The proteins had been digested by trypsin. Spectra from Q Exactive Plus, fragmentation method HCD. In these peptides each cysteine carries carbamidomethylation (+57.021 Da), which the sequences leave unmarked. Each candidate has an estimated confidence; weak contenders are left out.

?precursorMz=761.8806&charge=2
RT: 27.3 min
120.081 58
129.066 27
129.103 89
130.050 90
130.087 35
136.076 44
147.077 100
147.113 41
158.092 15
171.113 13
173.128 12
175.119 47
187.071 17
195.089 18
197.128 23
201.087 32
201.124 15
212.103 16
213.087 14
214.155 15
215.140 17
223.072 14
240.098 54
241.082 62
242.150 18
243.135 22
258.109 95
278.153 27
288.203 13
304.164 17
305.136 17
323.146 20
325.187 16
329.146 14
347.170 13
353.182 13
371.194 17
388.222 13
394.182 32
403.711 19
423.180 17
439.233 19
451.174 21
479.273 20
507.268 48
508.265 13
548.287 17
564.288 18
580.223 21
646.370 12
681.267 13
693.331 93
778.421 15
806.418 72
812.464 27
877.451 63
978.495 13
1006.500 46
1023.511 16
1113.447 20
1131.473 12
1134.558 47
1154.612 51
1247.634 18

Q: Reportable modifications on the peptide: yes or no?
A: No modification to report.

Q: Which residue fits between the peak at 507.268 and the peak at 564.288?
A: Delta = 57.020; match: glycine (G) (residue mass 57.021).

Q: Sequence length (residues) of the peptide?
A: 14 residues.

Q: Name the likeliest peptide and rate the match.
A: HGQALGELAEQLEQ
Est. probability: 0.99

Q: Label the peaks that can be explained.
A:
- y(1)-H2O, 129.066
- y(1)-NH3, 130.050
- y(1), 147.077
- internal LG, 171.113
- internal GE, 187.071
- b(2), 195.089
- internal AE, 201.087
- internal QL-CO, 214.155
- internal EL-CO, 215.140
- internal QL, 242.150
- internal EL, 243.135
- y(2)-H2O, 258.109
- b(3)-H2O, 305.136
- b(3), 323.146
- internal AEQ, 329.146
- b(7)++, 347.170
- y(3)-H2O, 371.194
- b(4), 394.182
- b(8)++, 403.711
- b(9)++, 439.233
- a(5), 479.273
- b(5), 507.268
- b(6), 564.288
- b(7), 693.331
- a(8), 778.421
- b(8), 806.418
- b(9), 877.451
- a(10), 978.495
- b(10), 1006.500
- b(11), 1134.558
- b(12), 1247.634

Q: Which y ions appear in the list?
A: y1.